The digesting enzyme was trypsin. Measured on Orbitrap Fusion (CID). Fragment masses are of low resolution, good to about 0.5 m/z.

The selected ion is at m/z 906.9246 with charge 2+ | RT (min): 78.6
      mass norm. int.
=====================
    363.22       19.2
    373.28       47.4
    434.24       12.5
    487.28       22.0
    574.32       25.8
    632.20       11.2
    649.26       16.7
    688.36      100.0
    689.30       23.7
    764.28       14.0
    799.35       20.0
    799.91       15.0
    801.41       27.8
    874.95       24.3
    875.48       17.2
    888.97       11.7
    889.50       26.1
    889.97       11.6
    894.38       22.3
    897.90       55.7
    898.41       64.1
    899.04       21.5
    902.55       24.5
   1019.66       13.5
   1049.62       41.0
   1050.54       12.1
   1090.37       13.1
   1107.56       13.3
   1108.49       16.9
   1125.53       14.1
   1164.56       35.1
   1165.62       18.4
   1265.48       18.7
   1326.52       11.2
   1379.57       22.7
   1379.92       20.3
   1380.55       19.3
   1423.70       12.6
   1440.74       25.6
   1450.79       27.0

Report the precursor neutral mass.
1811.835 Da. Working: subtract the proton mass 1.00728 from the m/z, then multiply by 2.

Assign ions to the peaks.
373.28  y3 +PTR
487.28  y4 +N
574.32  y5 +S
688.36  y6 +N
801.41  y7 +I
902.55  y8 +T
1049.62  y9 +F
1164.56  y10 +D
1379.57  y12 +NT
1450.79  y13 +A
799.35  y14++ +F
363.22  b3 +NTF
434.24  b4 +A
649.26  b6 +NT
764.28  b7 +D
1125.53  b10 +FTI
1326.52  b12 +NS
1440.74  b13 +N
632.20  b6-NH3
894.38  b8-NH3
1107.56  b10-H2O
1108.49  b10-NH3
1423.70  b13-NH3
898.41  p-H2O++
689.30  y6 isotope
1050.54  y9 isotope
1165.62  y10 isotope

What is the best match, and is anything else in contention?
NTFANTDFTINSNPTR
Confidence in the match: very high

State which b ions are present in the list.
b3, b4, b6, b7, b10, b12 and b13.

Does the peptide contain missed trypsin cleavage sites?
Zero.